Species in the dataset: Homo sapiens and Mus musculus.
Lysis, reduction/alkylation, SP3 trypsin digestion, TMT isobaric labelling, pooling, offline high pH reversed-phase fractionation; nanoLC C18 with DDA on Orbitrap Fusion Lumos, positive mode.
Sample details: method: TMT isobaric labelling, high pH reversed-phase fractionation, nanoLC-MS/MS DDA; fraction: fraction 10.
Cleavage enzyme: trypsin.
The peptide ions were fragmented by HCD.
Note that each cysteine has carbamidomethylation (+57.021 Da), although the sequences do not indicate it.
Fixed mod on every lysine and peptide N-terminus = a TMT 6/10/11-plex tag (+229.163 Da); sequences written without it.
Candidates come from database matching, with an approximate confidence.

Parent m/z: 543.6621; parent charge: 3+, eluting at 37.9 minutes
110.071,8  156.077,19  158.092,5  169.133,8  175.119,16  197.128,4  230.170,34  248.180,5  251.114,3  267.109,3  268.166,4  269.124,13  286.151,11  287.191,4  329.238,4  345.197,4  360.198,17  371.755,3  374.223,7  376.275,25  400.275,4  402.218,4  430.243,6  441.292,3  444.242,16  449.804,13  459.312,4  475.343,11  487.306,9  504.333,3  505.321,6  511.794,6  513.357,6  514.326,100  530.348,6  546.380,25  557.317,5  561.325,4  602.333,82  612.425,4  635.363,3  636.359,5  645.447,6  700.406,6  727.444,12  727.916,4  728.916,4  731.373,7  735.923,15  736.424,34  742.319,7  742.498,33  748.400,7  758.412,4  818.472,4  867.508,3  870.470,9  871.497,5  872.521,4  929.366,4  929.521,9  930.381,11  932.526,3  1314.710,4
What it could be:
1) GSLDERPVAVK (0.99)
Modified residues: only the fixed ones; Molecular formula: C66[13C]8H127N17[15N]2O21; Intensity explained: 58%; Backbone bonds with an ion: 10 of 10; Residues whose order the peaks leave open: none
Labelled peaks:
110.071,8[none]  156.077,19[none]  158.092,5[none]  169.133,8[int PV-28]  175.119,16[none]  197.128,4[int PV]  230.170,34[intact tag]  248.180,5[none]  251.114,3[none]  267.109,3[none]  268.166,4[int PVA]  269.124,13[none]  286.151,11[int ER]  287.191,4[b1]  329.238,4[none]  345.197,4[none]  360.198,17[none]  371.755,3[y5^2]  374.223,7[b2]  376.275,25[y1]  400.275,4[none]  402.218,4[none]  430.243,6[none]  441.292,3[y6-17^2]  444.242,16[b6^2]  449.804,13[y6^2]  459.312,4[a3]  475.343,11[y2]  487.306,9[b3]  504.333,3[none]  505.321,6[y7-18^2]  511.794,6[none]  513.357,6[none]  514.326,100[y7^2]  530.348,6[none]  546.380,25[y3]  557.317,5[none]  561.325,4[none]  602.333,82[b4]  612.425,4[none]  635.363,3[none]  636.359,5[none]  645.447,6[y4]  700.406,6[none]  727.444,12[none]  727.916,4[none]  728.916,4[none]  731.373,7[b5]  735.923,15[none]  736.424,34[none]  742.319,7[none]  742.498,33[y5]  748.400,7[none]  758.412,4[none]  818.472,4[none]  867.508,3[none]  870.470,9[none]  871.497,5[none]  872.521,4[none]  929.366,4[none]  929.521,9[none]  930.381,11[none]  932.526,3[none]  1314.710,4[none]